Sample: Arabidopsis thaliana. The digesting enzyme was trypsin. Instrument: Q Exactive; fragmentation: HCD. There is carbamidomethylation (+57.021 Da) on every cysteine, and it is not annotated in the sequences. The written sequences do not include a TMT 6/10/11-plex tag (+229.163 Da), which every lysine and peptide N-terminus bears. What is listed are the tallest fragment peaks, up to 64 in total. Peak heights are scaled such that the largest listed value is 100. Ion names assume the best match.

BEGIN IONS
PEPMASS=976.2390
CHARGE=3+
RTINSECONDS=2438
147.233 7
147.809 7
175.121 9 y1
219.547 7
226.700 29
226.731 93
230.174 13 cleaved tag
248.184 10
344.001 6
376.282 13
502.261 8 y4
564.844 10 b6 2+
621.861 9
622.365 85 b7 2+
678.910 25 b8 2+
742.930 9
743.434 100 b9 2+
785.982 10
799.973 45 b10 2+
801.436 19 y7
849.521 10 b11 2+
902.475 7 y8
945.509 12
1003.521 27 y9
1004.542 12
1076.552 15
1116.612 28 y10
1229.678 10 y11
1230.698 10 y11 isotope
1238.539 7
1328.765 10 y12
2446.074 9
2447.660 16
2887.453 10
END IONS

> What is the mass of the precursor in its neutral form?
It is 2925.695 Da, since (m/z − 1.00728) × 3 gives that value.

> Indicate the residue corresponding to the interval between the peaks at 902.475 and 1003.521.
The separation is 101.046, consistent with threonine (T) at residue mass 101.048.

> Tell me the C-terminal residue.
R = arginine.

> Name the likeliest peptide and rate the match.
1. KEALNNDIELVLLTTPTTPTER [0.99]